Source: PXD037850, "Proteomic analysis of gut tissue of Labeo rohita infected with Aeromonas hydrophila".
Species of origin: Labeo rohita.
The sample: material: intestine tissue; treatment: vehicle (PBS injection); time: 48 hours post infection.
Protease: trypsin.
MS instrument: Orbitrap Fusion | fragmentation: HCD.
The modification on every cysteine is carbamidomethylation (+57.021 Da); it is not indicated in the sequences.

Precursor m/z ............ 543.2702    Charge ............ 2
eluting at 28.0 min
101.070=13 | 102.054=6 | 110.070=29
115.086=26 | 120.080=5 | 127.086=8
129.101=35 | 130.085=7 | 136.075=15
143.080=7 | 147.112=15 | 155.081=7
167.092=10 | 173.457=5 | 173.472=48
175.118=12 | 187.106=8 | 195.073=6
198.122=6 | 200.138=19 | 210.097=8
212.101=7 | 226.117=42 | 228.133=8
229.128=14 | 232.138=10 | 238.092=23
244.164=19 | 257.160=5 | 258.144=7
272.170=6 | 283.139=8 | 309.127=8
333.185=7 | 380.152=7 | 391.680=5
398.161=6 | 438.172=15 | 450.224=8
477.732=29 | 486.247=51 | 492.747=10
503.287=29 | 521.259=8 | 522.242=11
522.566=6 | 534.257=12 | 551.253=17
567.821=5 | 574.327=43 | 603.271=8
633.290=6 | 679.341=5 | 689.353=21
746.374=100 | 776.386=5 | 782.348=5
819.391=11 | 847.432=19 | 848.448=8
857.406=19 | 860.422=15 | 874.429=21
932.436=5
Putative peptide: GGPQGDAGLTGR (confidence 99%)
Mods: none
Theoretical neutral mass: 1084.5261 Da
Error: -0.3 ppm
Share of listed intensity explained: 41%
Bonds covered: 9 of 11
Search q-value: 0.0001
Order taken from the database: G8-L9
Explained peaks: 175.118 -> y1, 232.138 -> y2, 333.185 -> y3, 503.287 -> y5, 574.327 -> y6, 689.353 -> y7, 746.374 -> y8, 874.429 -> y9, 486.247 -> y10++, 212.101 -> b3, 857.406 -> y9-NH3, 477.732 -> y10-NH3++, 380.152 -> b5-NH3, 534.257 -> p-H2O++, 283.139 -> int(GPQ), 398.161 -> int(PQGD), 101.070 -> immonium Q